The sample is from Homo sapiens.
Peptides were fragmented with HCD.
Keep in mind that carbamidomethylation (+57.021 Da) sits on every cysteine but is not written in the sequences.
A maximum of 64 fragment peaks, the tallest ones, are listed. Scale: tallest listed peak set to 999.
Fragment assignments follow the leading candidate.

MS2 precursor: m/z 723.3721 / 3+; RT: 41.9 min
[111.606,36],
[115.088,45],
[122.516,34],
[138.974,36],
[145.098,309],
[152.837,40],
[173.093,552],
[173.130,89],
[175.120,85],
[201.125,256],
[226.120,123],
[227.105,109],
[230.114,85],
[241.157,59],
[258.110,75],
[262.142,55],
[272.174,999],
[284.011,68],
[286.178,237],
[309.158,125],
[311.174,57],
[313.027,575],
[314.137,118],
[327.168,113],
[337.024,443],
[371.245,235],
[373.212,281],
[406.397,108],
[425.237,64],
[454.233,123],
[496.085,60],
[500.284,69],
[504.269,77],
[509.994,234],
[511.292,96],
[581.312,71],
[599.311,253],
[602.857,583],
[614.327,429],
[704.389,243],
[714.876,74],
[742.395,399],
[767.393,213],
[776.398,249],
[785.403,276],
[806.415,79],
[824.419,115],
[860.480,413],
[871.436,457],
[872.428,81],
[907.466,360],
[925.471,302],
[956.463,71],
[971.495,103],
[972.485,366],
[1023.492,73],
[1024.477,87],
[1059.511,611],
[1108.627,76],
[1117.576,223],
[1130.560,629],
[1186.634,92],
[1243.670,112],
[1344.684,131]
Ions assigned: y1 175.120, y2 272.174, y3 371.245, y4 500.284, y5 614.327, y6 742.395, y7 871.436, y8 972.485, y9 1059.511, y10 1130.560, y12 1344.684, y14^2 785.403, b2 173.093, b3 286.178, b4 373.212, b6 599.311, b8 824.419, b9 925.471, y14-H2O^2 776.398, b8-H2O 806.415, b9-H2O 907.466, a2 145.098, internal-IS-CO 173.130, internal-IS 201.125, internal-PQ 226.120, internal-PE 227.105, internal-QT 230.114, internal-EQ 258.110, internal-PQT-H2O 309.158, internal-SPE 314.137, internal-PQT 327.168, internal-PQTLA 511.292
Sequence: TAISPEPQTLASTEQNEVPR 0.99
PTMs: none; Elemental formula: C91H150N26O35; Calculated monoisotopic mass: 2167.0757 Da; Explained intensity: 65%; Bonds covered: 16 of 19; From protein: Zinc finger protein 483 (ZNF483, Q8TF39); Location: 11-30; Taxon: Homo sapiens; Order taken from the database: T1-A2, P5-E6, P7-Q8